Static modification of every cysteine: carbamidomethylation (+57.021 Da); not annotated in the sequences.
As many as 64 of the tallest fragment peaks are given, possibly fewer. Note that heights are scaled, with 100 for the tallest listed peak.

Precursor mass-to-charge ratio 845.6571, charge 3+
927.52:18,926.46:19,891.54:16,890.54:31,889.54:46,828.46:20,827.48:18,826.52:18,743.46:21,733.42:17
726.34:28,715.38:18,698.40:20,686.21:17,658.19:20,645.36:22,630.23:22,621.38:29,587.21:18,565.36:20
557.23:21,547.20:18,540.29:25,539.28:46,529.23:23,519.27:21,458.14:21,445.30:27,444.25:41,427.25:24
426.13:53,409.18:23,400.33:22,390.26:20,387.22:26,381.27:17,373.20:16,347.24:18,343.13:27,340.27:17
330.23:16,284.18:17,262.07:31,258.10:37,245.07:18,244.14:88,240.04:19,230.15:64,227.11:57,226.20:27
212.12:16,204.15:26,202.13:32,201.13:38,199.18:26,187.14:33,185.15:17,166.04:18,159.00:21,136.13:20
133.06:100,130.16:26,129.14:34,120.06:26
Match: no peptide assigned
Measured neutral mass: 2533.949 Da

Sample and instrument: Sample: Homo sapiens. Sample conditions: material: fresh frozen brain tissue; clinical group: normal brain. The instrument in this experiment was Orbitrap Fusion Lumos. Fragments were measured at unit resolution, so match them within 0.5 m/z.